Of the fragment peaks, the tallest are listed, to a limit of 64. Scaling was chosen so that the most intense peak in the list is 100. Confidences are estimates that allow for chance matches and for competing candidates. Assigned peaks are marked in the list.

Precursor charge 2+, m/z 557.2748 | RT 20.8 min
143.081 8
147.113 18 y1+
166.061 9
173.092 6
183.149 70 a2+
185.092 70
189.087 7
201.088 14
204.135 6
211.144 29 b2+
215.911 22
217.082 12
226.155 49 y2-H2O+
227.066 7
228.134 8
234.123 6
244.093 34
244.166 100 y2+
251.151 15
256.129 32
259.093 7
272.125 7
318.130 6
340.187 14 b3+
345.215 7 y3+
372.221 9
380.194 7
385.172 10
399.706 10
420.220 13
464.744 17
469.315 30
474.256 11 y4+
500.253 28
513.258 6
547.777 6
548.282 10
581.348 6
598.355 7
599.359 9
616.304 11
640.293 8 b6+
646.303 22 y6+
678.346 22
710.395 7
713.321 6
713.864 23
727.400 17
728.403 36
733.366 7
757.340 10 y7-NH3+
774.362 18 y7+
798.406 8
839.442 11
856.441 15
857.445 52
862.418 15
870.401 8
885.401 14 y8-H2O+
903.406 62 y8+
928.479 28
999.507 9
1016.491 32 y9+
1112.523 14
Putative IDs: {"PLEQGDETPK": "secure"}
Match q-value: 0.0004

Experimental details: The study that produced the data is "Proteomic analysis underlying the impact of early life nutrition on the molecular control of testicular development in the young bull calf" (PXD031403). The sample was prepared from Bos taurus. Sample conditions: material: testes parenchyma. The proteins underwent trypsin digestion. Fragmentation: HCD; instrument: Q Exactive.